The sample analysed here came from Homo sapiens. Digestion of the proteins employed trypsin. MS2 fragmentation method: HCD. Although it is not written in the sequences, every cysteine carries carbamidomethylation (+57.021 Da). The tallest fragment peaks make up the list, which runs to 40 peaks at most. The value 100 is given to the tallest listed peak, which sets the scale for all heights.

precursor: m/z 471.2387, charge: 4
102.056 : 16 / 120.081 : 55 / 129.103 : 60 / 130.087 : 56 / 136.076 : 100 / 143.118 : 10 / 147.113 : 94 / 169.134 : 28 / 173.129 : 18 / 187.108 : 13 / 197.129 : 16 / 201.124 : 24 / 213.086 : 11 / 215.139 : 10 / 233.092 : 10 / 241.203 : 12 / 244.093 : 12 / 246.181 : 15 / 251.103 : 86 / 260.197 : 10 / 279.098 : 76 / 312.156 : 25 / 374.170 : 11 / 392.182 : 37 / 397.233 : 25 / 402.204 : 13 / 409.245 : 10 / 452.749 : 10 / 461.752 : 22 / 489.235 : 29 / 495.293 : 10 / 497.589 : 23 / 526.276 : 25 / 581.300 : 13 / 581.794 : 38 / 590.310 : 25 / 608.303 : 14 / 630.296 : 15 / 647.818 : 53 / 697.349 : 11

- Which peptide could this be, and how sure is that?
  DYIPVDQEELRDYVK
Confidence in the match: 99%

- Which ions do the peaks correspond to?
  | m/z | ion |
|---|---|
| 102.056 | E immonium |
| 129.103 | y_1-H2O |
| 130.087 | y_1-NH3 |
| 136.076 | Y immonium |
| 147.113 | y_1 |
| 169.134 | internal PV-CO |
| 197.129 | internal PV |
| 244.093 | internal DQ |
| 246.181 | y_2 |
| 251.103 | a_2 |
| 279.098 | b_2 |
| 312.156 | internal PVD |
| 374.170 | b_3-H2O |
| 392.182 | b_3 |
| 397.233 | y_6 2+ |
| 409.245 | y_3 |
| 452.749 | y_7-H2O 2+ |
| 461.752 | y_7 2+ |
| 489.235 | b_4 |
| 497.589 | y_12 3+ |
| 526.276 | y_8 2+ |
| 581.300 | y_9-H2O 2+ |
| 581.794 | y_9-NH3 2+ |
| 590.310 | y_9 2+ |
| 647.818 | y_10 2+ |
| 697.349 | y_11 2+ |

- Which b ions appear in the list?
  b2, b3 and b4.

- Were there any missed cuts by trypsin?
  Missed sites: 1, after R11.